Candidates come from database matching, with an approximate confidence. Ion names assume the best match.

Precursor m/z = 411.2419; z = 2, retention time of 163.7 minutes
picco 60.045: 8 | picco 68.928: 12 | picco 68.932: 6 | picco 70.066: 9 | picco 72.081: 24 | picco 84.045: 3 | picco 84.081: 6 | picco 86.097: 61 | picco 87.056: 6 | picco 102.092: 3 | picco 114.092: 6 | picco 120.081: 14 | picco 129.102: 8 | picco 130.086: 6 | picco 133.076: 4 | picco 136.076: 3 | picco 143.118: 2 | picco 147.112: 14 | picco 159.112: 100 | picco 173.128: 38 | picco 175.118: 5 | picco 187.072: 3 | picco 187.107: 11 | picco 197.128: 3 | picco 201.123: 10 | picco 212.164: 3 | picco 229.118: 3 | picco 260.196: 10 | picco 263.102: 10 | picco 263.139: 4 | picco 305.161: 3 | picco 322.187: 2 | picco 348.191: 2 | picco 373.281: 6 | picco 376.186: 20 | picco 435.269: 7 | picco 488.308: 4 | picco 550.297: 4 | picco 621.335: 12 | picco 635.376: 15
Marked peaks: a1 60.045, immonium V 72.081, immonium K-17 84.081, immonium L/I 86.097, immonium F 120.081, y1-18 129.102, y1-17 130.086, y1 147.112, a2 159.112, b2 187.107, int. DL-28 201.123, int. DL 229.118, y2 260.196, int. FD 263.102, y3 373.281, int. FDL 376.186, y4 488.308, y5 635.376
Candidate sequences: {"SVFDLIK": 0.99}
Elemental formula: C39H64N8O11 | Theoretical neutral mass: 820.4695 Da | Precursor error: -0.3 ppm | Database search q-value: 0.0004 | Order taken from the database: S1-V2

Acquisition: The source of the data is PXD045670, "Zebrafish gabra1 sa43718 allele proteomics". Taxonomy: Danio rerio. Recorded for this sample: material: whole brain homogenate. Enzymatic digestion was performed using trypsin. The instrument used was Q Exactive.